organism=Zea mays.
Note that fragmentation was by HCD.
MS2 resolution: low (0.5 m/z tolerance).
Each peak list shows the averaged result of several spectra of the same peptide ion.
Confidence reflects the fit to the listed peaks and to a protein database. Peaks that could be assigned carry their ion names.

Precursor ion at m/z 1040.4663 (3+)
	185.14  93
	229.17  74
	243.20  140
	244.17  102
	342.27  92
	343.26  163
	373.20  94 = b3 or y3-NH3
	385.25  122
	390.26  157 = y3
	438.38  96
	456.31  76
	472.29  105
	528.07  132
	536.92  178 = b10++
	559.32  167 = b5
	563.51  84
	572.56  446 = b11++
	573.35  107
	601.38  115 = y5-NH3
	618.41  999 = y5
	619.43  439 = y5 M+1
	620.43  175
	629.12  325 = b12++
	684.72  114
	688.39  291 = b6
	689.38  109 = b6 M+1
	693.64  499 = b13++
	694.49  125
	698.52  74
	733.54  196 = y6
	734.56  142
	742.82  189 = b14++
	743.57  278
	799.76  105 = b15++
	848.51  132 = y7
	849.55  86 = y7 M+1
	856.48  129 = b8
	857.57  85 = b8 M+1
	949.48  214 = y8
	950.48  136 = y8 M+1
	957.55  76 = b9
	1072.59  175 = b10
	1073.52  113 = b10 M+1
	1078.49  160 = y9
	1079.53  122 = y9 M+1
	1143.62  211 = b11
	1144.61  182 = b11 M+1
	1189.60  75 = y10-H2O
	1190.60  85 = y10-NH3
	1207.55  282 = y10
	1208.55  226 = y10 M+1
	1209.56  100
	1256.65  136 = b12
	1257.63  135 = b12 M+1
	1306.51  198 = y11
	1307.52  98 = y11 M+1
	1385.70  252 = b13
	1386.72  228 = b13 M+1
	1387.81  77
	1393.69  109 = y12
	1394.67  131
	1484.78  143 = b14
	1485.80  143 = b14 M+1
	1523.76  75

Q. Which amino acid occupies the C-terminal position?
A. K (lysine).

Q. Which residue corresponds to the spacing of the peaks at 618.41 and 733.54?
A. gap=115.13; residue=aspartate (D); residue mass=115.03

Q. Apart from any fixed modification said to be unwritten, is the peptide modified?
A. No modifications to list.

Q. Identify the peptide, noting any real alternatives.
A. SERADEPATDALEVLESVEETDDPMNEK
Certainty: 99%

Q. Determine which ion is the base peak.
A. m/z 618.41: y5, the last 5 residues (PMNEK), charge 1+.

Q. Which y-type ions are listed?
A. y3, y5, y6, y7, y8, y9, y10, y11 and y12.